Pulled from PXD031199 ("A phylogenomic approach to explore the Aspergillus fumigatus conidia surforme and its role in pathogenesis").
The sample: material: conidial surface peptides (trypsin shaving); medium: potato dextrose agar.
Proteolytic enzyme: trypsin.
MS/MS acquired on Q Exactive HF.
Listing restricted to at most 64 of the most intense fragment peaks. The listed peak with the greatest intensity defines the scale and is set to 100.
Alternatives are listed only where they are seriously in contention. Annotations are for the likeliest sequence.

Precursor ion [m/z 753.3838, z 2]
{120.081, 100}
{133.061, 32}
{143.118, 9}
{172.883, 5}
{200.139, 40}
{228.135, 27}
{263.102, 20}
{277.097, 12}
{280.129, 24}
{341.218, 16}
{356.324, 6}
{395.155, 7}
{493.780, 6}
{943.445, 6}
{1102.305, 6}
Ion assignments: 133.061 y1, 280.129 y2, 228.135 b2, 341.218 b3, 943.445 b11, 263.102 y2-17, 200.139 a2, 120.081 immonium F
Shortlist:
- NLIGGGSGTEGLGLFN | 0.90
Modifications: none
Molecular formula: C65H104N18O23
Calculated mass: 1504.7522 Da
Explained intensity: 84%
Neutral mass: 1504.753 Da